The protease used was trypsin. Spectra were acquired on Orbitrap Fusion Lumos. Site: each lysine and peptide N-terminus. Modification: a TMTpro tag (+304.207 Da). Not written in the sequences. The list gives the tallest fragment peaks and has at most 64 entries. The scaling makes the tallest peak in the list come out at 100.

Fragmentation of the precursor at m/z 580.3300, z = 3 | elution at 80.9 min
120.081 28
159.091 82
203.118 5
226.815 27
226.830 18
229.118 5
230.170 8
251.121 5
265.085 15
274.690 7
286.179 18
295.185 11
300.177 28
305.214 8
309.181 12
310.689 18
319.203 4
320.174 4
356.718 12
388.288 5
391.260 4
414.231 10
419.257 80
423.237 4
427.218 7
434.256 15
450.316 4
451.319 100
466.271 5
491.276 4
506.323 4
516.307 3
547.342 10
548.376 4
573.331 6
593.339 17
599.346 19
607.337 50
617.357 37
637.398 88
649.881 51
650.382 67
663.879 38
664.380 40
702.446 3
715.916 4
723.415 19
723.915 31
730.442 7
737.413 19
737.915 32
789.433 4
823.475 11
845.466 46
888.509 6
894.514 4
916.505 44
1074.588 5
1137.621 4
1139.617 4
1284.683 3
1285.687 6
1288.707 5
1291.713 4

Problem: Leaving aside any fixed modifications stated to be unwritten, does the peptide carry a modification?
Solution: None.

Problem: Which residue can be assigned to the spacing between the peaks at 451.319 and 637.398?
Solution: gap=186.079; residue=tryptophan (W); residue mass=186.079

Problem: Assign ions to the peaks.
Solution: 451.319 (y1 +K); 637.398 (y2 +W); 319.203 (y2²⁺); 823.475 (y3 +W); 894.514 (y4 +A); 419.257 (b1 +N); 516.307 (b2 +P); 617.357 (b3 +T); 730.442 (b4 +I); 845.466 (b5 +D); 916.505 (b6 +A); 310.689 (y2-NH3²⁺); 599.346 (b3-H2O); 391.260 (a1); 702.446 (a4); 888.509 (a6); 229.118 (internal ID); 427.218 (internal PTID); 159.091 (imm(W)); 305.214 (whole tag)

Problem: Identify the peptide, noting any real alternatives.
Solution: NPTIDAWWK (secure, 99%)

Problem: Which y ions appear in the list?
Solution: y1, y2, y3 and y4.

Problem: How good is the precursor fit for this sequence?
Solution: Since the calculated m/z is 580.3306, the error works out to -1.0 ppm.